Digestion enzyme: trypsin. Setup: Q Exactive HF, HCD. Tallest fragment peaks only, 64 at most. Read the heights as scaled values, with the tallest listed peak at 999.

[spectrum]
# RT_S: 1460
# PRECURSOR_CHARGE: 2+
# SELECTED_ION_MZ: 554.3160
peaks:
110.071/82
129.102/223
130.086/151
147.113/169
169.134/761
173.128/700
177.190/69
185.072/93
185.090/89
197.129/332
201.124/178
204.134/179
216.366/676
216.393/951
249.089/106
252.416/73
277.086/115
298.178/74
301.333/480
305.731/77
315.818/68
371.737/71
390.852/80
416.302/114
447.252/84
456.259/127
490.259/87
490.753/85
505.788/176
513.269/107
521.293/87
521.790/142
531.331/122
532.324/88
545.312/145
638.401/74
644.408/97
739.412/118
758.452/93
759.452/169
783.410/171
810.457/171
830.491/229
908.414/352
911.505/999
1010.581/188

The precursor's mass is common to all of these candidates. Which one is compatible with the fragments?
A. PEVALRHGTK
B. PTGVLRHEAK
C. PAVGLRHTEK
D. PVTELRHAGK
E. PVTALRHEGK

Chosen: E (PVTALRHEGK). Number of matched b and y ions: 3 for A, 3 for B, 3 for C, 9 for D and 11 for E.

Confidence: near certain
Fragment matches: 147.113 (y1), 204.134 (y2), 739.412 (y6), 810.457 (y7), 911.505 (y8), 456.259 (y8²⁺), 1010.581 (y9), 505.788 (y9²⁺), 197.129 (b2), 298.178 (b3), 638.401 (b6), 129.102 (y1-H2O), 130.086 (y1-NH3), 447.252 (y8-H2O²⁺), 169.134 (a2), 545.312 (precursor-H2O²⁺), 110.071 (immonium H)